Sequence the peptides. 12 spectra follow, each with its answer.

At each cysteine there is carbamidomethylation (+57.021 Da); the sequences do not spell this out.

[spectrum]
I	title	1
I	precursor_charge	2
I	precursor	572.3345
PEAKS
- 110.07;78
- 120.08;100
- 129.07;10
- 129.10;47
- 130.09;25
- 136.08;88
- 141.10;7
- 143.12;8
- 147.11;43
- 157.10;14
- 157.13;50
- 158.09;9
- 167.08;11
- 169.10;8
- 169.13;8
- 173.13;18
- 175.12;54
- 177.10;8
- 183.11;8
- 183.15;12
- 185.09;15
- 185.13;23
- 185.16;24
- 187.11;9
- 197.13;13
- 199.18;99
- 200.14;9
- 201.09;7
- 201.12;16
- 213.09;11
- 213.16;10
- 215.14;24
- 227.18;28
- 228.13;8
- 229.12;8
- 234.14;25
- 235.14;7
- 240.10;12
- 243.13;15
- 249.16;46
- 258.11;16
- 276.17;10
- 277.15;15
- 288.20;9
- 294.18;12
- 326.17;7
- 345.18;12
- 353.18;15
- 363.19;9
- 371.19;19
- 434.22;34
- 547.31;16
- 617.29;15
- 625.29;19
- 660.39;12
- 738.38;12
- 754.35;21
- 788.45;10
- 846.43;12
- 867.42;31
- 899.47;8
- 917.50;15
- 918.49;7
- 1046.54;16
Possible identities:
1. LIEQLIAESK (0.99)
Peak labels:
- y1, 147.11
- y2, 234.14
- y3, 363.19
- y4, 434.22
- y5, 547.31
- y6, 660.39
- y7, 788.45
- y8, 917.50
- b2, 227.18
- y1-18, 129.10
- y1-17, 130.09
- y3-18, 345.18
- y8-18, 899.47
- a2, 199.18
- internal-IEQ-18, 353.18
- internal-IEQ, 371.19

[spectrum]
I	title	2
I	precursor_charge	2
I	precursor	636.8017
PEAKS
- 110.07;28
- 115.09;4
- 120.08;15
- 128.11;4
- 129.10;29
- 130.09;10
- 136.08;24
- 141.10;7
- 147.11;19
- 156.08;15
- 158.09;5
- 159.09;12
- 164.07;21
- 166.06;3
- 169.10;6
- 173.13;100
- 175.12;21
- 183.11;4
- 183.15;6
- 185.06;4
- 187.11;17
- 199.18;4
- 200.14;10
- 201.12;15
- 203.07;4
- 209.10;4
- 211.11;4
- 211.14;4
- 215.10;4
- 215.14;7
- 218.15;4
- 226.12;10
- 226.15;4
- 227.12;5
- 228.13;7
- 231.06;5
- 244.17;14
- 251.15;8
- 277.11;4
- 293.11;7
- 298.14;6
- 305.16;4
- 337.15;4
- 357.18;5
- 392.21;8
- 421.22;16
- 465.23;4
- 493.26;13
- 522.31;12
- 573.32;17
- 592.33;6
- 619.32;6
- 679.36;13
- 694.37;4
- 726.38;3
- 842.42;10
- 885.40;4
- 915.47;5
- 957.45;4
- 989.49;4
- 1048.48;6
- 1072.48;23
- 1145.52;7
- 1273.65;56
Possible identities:
1. SLN[Deamidated]DYSVTSSAK (0.99)
Peak labels:
- y1, 147.11
- y2, 218.15
- y4, 392.21
- y5, 493.26
- y6, 592.33
- y7, 679.36
- y8, 842.42
- y9, 957.45
- y10, 1072.48
- b2, 201.12
- y1-18, 129.10
- y1-17, 130.09
- y2-18, 200.14
- b2-18, 183.11
- b3-18, 298.14
- a2, 173.13
- imm(Y), 136.08

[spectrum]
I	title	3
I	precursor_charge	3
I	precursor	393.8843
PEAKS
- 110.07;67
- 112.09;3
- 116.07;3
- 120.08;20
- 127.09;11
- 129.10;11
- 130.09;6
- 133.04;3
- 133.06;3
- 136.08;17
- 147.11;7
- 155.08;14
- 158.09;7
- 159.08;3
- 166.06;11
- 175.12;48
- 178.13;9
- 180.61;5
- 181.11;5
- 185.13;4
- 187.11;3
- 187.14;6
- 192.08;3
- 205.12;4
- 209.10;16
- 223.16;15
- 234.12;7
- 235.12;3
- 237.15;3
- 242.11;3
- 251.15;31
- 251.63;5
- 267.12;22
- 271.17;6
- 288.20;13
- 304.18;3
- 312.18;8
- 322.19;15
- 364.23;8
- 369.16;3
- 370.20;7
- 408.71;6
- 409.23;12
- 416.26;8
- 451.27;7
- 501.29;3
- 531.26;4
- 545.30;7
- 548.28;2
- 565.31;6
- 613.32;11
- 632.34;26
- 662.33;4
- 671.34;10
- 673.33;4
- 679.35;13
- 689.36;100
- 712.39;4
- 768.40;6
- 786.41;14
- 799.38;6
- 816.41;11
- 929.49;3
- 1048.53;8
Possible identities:
1. LHLHNNYLR (0.99)
Peak labels:
- y1, 175.12
- y2, 288.20
- y3, 451.27
- y4, 565.31
- y5, 679.35
- y6, 816.41
- y6^2, 408.71
- y7, 929.49
- b2, 251.15
- b3, 364.23
- b4, 501.29
- y1-17, 158.09
- y2-17, 271.17
- y4-17, 548.28
- y5-17, 662.33
- y6-17, 799.38
- a2, 223.16
- imm(H), 110.07
- imm(R-17), 112.09
- imm(Y), 136.08

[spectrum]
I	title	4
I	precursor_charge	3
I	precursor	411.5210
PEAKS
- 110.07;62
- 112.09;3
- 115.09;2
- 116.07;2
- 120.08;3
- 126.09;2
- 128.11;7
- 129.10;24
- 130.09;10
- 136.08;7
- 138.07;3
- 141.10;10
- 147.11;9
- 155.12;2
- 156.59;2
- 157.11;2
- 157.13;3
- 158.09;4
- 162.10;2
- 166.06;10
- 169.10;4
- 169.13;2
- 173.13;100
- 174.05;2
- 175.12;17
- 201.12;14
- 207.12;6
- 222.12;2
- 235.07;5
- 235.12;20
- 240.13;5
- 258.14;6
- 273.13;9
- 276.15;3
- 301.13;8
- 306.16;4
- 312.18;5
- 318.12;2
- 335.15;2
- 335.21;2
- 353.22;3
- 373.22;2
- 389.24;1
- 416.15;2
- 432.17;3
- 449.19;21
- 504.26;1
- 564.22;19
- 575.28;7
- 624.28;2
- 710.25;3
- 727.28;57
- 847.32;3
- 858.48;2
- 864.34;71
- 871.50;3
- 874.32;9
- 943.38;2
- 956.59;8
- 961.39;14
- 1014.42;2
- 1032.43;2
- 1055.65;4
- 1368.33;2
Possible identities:
1. SLAPHYDNCR (0.99)
Peak labels:
- y1, 175.12
- y2, 335.15
- y3, 449.19
- y4, 564.22
- y5, 727.28
- y6, 864.34
- y7, 961.39
- y8, 1032.43
- b2, 201.12
- y1-18, 157.11
- y1-17, 158.09
- y2-17, 318.12
- y3-17, 432.17
- y5-17, 710.25
- y6-17, 847.32
- y7-18, 943.38
- y8-18, 1014.42
- a2, 173.13
- internal-AP-28, 141.10
- internal-AP, 169.10
- internal-PH-28, 207.12
- internal-PH, 235.12
- internal-HY-28, 273.13
- internal-HY, 301.13
- internal-APH, 306.16
- internal-HYD, 416.15
- imm(H), 110.07
- imm(R-17), 112.09
- imm(Y), 136.08

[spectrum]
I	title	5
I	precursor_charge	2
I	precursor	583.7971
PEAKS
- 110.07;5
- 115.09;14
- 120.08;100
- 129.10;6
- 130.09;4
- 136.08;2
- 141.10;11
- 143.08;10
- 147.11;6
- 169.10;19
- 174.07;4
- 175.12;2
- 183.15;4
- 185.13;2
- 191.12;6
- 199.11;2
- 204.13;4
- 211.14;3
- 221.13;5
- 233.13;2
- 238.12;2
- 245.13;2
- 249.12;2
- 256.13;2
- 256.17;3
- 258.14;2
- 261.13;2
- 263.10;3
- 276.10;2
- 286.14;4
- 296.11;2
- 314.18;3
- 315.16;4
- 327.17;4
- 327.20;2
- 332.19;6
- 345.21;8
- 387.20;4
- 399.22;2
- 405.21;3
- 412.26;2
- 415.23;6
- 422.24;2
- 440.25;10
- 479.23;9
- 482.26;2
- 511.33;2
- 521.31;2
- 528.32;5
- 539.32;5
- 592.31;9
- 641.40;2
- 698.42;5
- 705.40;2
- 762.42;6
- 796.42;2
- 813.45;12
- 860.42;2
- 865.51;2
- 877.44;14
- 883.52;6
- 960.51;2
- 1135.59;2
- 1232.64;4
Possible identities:
1. AAFN[Deamidated]GLLM[Oxidation]QGK (0.99)
Peak labels:
- y1, 147.11
- y2, 204.13
- y3, 332.19
- y4, 479.23
- y5, 592.31
- y6, 705.40
- y7, 762.42
- y8, 877.44
- b2, 143.08
- y1-18, 129.10
- y1-17, 130.09
- y3-18, 314.18
- y3-17, 315.16
- y4-64, 415.23
- y5-64, 528.32
- y6-64, 641.40
- y7-64, 698.42
- y8-64, 813.45
- y8-17, 860.42
- y9-64, 960.51
- a2, 115.09
- internal-LM[Oxidation]-28, 233.13
- internal-LM[Oxidation], 261.13
- internal-FN[Deamidated], 263.10
- internal-M[Oxidation]Q, 276.10
- internal-N[Deamidated]GL, 286.14
- internal-N[Deamidated]GLL, 399.22
- imm(F), 120.08

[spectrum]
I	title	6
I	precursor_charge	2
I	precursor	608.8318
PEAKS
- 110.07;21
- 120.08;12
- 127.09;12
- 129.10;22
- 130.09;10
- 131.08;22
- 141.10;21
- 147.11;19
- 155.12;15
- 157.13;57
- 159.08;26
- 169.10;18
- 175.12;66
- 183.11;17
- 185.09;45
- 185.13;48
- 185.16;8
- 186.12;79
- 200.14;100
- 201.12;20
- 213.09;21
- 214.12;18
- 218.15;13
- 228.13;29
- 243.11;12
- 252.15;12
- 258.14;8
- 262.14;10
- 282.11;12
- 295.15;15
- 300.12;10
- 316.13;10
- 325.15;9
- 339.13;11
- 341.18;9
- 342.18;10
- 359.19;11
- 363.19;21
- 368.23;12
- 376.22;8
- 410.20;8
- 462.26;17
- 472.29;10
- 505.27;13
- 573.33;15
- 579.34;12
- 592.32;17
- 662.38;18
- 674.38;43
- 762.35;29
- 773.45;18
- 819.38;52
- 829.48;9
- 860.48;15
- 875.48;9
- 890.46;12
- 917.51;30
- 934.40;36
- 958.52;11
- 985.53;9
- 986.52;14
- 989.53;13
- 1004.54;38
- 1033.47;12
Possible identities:
1. NVQNVSIVTDK (0.99)
Peak labels:
- y1, 147.11
- y2, 262.14
- y3, 363.19
- y4, 462.26
- y6, 662.38
- y8, 875.48
- b2, 214.12
- b3, 342.18
- y1-18, 129.10
- y1-17, 130.09
- y9-18, 985.53
- y9-17, 986.52
- b3-17, 325.15
- a2, 186.12

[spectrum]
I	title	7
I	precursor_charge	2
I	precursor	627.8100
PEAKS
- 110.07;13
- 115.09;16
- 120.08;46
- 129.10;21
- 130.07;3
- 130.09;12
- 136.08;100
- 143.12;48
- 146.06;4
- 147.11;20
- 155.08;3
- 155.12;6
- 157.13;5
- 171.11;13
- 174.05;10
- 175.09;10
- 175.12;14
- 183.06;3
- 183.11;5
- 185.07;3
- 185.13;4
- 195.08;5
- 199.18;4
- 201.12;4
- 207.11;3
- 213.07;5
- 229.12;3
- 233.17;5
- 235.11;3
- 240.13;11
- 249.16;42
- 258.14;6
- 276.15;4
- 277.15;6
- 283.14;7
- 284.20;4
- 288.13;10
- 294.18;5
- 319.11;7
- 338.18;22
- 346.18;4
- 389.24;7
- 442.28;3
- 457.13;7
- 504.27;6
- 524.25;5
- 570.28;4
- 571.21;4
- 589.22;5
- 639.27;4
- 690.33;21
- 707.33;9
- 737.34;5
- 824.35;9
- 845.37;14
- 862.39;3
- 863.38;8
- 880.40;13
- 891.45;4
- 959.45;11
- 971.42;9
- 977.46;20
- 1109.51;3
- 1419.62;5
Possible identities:
1. GLLFNADADYR (0.85)
Peak labels:
- y1, 175.12
- y2, 338.18
- y4, 524.25
- y5, 639.27
- y7, 824.35
- y8, 971.42
- b2, 171.11
- b3, 284.20
- a2, 143.12
- imm(F), 120.08
- imm(Y), 136.08

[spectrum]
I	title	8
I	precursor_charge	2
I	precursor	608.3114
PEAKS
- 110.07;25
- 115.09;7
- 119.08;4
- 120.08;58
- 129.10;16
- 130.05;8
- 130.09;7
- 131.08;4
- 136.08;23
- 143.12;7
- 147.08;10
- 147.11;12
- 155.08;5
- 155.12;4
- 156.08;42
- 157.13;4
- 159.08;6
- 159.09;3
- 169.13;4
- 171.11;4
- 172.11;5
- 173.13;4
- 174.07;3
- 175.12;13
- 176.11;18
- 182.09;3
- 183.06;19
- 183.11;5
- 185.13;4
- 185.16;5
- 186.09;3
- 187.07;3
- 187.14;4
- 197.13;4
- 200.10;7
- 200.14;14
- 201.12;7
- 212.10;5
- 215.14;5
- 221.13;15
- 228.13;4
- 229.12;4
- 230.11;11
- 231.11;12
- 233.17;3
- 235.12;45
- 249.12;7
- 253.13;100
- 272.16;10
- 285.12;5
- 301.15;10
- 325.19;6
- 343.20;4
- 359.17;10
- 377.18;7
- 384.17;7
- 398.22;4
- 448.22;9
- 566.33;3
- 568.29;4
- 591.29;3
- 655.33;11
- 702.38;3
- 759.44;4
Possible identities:
1. FTQAISALMPH (0.99)
Peak labels:
- y1, 156.08
- y2, 253.13
- y3, 384.17
- y5, 568.29
- y6, 655.33
- b2, 249.12
- b3, 377.18
- b4, 448.22
- y2-18, 235.12
- b2-18, 231.11
- b3-18, 359.17
- a2, 221.13
- internal-SA-28, 131.08
- internal-AI-28, 157.13
- internal-SA, 159.08
- internal-QA-28, 172.11
- internal-IS-28, 173.13
- internal-IS-18, 183.11
- internal-AI, 185.13
- internal-QA, 200.10
- internal-IS, 201.12
- internal-TQ-18, 212.10
- internal-TQ, 230.11
- internal-AIS, 272.16
- internal-TQA, 301.15
- internal-AISA, 343.20
- imm(H), 110.07
- imm(F), 120.08

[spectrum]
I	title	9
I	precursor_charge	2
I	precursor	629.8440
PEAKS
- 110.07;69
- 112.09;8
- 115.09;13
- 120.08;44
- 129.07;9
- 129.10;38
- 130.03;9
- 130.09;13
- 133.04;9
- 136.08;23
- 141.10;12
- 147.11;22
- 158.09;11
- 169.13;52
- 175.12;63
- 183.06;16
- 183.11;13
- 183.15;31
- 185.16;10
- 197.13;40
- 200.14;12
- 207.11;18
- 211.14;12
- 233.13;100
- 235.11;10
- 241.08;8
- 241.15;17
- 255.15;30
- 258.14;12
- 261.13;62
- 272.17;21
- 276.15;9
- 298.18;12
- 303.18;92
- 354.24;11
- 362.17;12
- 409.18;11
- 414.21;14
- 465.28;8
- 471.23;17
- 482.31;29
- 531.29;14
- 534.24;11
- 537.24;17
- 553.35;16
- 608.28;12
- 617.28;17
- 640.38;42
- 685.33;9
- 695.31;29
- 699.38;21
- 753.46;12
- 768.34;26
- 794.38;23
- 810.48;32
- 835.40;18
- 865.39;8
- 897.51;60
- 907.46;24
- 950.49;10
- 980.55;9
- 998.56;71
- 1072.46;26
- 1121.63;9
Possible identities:
1. M[Oxidation]LTSGLSAPLPR (0.99)
Peak labels:
- y1, 175.12
- y2, 272.17
- y4, 482.31
- y5, 553.35
- y6, 640.38
- y7, 753.46
- y8, 810.48
- y9, 897.51
- y10, 998.56
- b2, 261.13
- b3, 362.17
- y1-17, 158.09
- y2-17, 255.15
- y4-17, 465.28
- y10-18, 980.55
- b2-64, 197.13
- b3-64, 298.18
- a2, 233.13
- internal-SGL, 258.14
- imm(R-17), 112.09

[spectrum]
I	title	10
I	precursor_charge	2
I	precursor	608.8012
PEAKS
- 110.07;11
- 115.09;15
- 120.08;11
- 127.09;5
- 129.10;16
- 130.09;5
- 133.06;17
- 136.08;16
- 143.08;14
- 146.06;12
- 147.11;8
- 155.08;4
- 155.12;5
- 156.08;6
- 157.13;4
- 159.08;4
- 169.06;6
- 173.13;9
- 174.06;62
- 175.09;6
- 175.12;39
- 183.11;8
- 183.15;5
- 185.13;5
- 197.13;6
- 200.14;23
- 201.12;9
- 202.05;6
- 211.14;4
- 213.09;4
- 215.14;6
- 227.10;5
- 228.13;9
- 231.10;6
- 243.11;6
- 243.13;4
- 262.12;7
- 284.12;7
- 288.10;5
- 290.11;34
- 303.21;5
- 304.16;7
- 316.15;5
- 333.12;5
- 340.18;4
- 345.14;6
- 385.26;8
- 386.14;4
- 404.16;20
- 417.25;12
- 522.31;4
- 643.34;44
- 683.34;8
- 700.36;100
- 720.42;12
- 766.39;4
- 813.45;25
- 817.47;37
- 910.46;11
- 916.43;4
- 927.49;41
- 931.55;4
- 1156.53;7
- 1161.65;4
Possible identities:
1. AW[Dioxidation]NLGPEIER (0.90)
Peak labels:
- y1, 175.12
- y2, 304.16
- y3, 417.25
- y5, 643.34
- y6, 700.36
- y7, 813.45
- y8, 927.49
- b2, 290.11
- b3, 404.16
- y6-17, 683.34
- y8-17, 910.46
- b3-18, 386.14
- a2, 262.12
- internal-GP-28, 127.09
- internal-GP, 155.08
- internal-NL-28, 200.14
- internal-EI-28, 215.14
- internal-PE, 227.10
- internal-NL, 228.13
- internal-EI, 243.13
- internal-GPE, 284.12
- internal-W[Dioxidation]N, 333.12
- internal-PEI, 340.18

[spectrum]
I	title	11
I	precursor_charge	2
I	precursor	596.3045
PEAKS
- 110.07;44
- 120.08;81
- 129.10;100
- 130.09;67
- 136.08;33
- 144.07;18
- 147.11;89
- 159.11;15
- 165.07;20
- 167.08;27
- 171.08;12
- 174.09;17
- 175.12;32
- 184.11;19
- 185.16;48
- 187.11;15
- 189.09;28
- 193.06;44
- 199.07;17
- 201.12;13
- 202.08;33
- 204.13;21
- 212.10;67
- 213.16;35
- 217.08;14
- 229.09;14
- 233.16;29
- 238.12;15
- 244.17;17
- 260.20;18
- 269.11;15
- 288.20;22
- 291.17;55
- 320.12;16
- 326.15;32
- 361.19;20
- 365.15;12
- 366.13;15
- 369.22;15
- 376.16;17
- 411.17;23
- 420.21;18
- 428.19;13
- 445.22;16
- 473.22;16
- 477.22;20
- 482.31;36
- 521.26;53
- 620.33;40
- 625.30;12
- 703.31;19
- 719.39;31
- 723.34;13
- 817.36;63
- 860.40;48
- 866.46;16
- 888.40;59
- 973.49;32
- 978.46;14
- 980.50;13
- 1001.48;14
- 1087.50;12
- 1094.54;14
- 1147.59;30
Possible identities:
1. PNNFVVTESGK (0.99)
Peak labels:
- y1, 147.11
- y2, 204.13
- y3, 291.17
- y4, 420.21
- y5, 521.26
- y6, 620.33
- y7, 719.39
- y8, 866.46
- y9, 980.50
- y10, 1094.54
- b2, 212.10
- b3, 326.15
- b4, 473.22
- y1-18, 129.10
- y1-17, 130.09
- y2-17, 187.11
- a2, 184.11
- a4, 445.22
- internal-NFV, 361.19
- internal-NNF, 376.16
- imm(F), 120.08

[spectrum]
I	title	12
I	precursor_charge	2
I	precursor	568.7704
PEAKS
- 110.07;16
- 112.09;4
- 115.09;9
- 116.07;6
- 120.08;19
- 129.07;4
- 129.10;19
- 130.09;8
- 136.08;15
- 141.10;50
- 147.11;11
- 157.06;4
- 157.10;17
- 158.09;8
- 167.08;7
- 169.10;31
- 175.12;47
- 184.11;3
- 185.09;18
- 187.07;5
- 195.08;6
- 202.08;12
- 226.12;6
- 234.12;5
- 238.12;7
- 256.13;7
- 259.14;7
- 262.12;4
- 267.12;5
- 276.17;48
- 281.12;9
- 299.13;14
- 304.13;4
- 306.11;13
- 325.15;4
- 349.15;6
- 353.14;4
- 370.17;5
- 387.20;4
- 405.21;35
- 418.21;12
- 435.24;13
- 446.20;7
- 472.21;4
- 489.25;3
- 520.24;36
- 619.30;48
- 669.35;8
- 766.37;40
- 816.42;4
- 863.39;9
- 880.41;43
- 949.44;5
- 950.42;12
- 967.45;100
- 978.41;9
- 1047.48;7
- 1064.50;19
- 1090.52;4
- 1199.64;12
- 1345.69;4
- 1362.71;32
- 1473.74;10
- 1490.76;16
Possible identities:
1. APSNFVDETR isolated at M+1 (0.90)
Peak labels:
- y1, 175.12
- y2, 276.17
- y3, 405.21
- y4, 520.24
- y5, 619.30
- y6, 766.37
- y7, 880.41
- y8, 967.45
- y9, 1064.50
- b2, 169.10
- b3, 256.13
- b4, 370.17
- y1-17, 158.09
- y2-17, 259.14
- y3-18, 387.20
- y7-17, 863.39
- y8-18, 949.44
- y8-17, 950.42
- y9-17, 1047.48
- b3-18, 238.12
- b4-17, 353.14
- a2, 141.10
- internal-PS-28, 157.10
- internal-PS-18, 167.08
- internal-PS, 185.09
- internal-SN, 202.08
- internal-NF-28, 234.12
- internal-NF, 262.12
- internal-PSN-18, 281.12
- internal-PSN, 299.13
- internal-SNF, 349.15
- internal-PSNF, 446.20
- imm(R-17), 112.09
- imm(F), 120.08

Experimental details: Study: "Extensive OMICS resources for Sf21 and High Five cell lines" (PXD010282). Species listed for the study: Spodoptera frugiperda and Trichoplusia ni. The peptides come from proteins digested with trypsin. Fragment m/z values are singly charged equivalents where a charge could be assigned, and as recorded otherwise.